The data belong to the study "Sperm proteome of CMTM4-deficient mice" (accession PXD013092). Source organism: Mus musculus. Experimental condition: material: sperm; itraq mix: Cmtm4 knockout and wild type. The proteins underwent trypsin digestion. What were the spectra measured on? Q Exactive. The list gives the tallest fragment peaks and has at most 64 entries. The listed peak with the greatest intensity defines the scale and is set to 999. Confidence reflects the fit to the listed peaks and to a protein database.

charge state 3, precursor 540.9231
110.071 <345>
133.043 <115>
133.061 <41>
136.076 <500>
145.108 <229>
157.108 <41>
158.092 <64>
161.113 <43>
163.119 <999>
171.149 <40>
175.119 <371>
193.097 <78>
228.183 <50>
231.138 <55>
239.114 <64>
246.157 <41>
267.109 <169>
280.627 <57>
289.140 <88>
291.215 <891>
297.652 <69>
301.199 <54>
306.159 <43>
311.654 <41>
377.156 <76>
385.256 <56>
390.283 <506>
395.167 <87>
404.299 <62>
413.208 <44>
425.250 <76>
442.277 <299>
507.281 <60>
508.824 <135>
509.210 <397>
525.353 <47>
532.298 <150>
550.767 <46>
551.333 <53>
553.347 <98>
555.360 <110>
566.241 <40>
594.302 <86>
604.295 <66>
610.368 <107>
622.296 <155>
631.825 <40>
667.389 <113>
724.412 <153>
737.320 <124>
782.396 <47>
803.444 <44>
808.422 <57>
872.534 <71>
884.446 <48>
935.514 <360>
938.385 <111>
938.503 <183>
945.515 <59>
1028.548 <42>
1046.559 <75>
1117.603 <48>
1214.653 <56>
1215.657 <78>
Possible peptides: {"HEQNIDC[+57.0215]GGGYVK[+144.1021]": "99%"}
Mods: carbamidomethylation on C7 and an iTRAQ 4-plex tag on K13; Error: -0.6 ppm; Backbone bonds with an ion: 11 of 12; Taxon: Mus musculus; Neutral mass: 1619.747 Da; Residues whose order the peaks leave open: H1-E2
Fragment ions: {"110.07": "imm(H)", "133.04": "imm(C(cam))", "136.08": "imm(Y)", "145.11": "whole tag", "239.11": "a2", "267.11": "b2", "291.22": "y1", "311.65": "b5^2", "377.16": "b3-H2O", "390.28": "y2", "395.17": "b3", "509.21": "b4", "553.35": "y3", "594.30": "a5", "610.37": "y4", "622.30": "b5", "667.39": "y5", "724.41": "y6", "737.32": "b6", "884.45": "y7"}